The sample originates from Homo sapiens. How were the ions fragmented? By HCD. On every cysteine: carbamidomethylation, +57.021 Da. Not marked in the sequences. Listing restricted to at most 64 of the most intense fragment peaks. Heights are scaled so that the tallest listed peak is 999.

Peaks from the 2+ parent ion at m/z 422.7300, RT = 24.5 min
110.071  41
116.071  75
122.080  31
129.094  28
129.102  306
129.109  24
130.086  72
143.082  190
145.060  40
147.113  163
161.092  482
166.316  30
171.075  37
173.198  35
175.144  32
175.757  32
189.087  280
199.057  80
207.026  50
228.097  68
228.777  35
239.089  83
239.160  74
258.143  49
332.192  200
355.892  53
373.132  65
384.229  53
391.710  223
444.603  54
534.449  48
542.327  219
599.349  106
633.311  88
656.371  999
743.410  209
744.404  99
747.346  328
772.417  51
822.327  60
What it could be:
1. TSGGPLGQK: 99%
Modified residues: none | Molecular formula: C35H61N11O13 | Calculated monoisotopic mass: 843.4450 Da | Error: +0.5 ppm | Order not shown by the fragments: P5-L6, G7-Q8
Peak identities: 129.102 -> y1-H2O | 130.086 -> y1-NH3 | 145.060 -> int. SG | 147.113 -> y1 | 161.092 -> a2 | 171.075 -> b2-H2O | 189.087 -> b2 | 228.097 -> b3-H2O | 258.143 -> y2-NH3 | 332.192 -> y3 | 542.327 -> y5 | 599.349 -> y6 | 656.371 -> y7 | 743.410 -> y8